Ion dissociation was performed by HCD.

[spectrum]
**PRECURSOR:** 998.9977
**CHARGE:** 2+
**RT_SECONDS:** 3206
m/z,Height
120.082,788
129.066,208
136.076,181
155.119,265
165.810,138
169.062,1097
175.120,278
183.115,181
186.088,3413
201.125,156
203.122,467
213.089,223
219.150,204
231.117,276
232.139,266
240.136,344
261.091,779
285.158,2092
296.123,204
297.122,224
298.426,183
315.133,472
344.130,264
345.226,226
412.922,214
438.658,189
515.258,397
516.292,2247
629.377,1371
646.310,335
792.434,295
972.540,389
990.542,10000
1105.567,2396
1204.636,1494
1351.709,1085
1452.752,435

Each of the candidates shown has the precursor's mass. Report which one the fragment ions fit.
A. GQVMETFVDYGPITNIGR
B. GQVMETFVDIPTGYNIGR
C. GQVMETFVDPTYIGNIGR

The peptide is GQVMETFVDPTYIGNIGR (C). Matched ions (b and y): 10 for A, 10 for B and 13 for C.

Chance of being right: 0.99
Peak labels: 175.120 y1 | 232.139 y2 | 345.226 y3 | 516.292 y5 | 629.377 y6 | 792.434 y7 | 990.542 y9 | 1105.567 y10 | 1204.636 y11 | 1351.709 y12 | 1452.752 y13 | 186.088 b2 | 285.158 b3 | 972.540 y9-H2O | 169.062 b2-NH3 | 203.122 int. VM-CO | 213.089 int. DP | 231.117 int. VM | 261.091 int. ME | 120.082 Imm-F | 136.076 Imm-Y